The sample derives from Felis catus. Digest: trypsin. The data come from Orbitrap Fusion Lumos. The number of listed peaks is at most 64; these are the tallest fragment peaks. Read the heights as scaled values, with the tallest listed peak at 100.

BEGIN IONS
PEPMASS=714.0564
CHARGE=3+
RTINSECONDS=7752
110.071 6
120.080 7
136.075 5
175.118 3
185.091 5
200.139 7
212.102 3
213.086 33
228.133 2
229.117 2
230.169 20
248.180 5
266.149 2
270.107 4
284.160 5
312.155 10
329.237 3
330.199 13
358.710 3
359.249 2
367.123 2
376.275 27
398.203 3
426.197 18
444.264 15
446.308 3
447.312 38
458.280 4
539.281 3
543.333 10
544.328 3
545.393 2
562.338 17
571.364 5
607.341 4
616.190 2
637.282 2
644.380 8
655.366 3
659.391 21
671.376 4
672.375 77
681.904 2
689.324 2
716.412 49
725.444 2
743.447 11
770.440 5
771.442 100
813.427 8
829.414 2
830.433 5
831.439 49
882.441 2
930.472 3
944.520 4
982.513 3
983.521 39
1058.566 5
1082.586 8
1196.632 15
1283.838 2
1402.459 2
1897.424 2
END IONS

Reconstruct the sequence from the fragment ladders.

Neutral mass 2139.147 Da (precursor m/z 714.0564, 3+).

Series: y; read from: C-terminus; start: water plus a proton (19.018):
y1 376.275: +357.257 = K(+229.16)
y2 447.312: +71.037 = A
y3 562.338: +115.026 = D
y4 659.391: +97.053 = P
y5 716.412: +57.021 = G
y6 831.439: +115.027 = D
y7 944.520: +113.081 = L/I
y8 1058.566: +114.046 = N
Delta mass, final y ion to intact peptide (MH+): 1081.59 = a stretch that the mass alone does not identify

b series | from N-terminus | start H+ (1.007):
b1 329.237: +328.230 = V with the terminal +229.16
b2 444.264: +115.027 = D
b3 543.333: +99.069 = V
b4 672.375: +129.042 = E
b5 771.442: +99.067 = V
b7 983.521: +212.079 = a gap, perhaps D + P
b8 1082.586: +99.065 = V
b9 1196.632: +114.046 = N

Result: [+229.1629]-VDVEV{212.079}VNLDGPDAK[+229.1629], incomplete where a mass is shown. Any L could be I.

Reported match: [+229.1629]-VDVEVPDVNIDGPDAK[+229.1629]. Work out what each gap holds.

212.079 Da is PD, whose residues add up to 212.080.
The peptide's calculated mass is 2139.147 Da.

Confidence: 99%
Interpreted peaks: 771.442 [b5] | 672.375 [b4] | 716.412 [y5] | 831.439 [y6] | 983.521 [b7] | 447.312 [y2] | 213.086 [internal PD] | 376.275 [y1] | 659.391 [y4] | 230.169 [whole tag] | 426.197 [internal PDVN] | 562.338 [y3] | 444.264 [b2] | 1196.632 [b9] | 330.199 [y4^2] | 743.447 [a5] | 543.333 [b3] | 312.155 [internal VPD] | 644.380 [a4] | 813.427 [y6-H2O] | 1082.586 [b8] | 200.139 [internal NI-CO] | 185.091 [internal PD-CO] | 1058.566 [y8] | 944.520 [y7] | 270.107 [internal DGP] | 544.328 [y3-H2O] | 329.237 [b1] | 358.710 [y5^2] | 539.281 [internal PDVNI] | 228.133 [internal NI] | 359.249 [y1-NH3] | 229.117 [internal VE]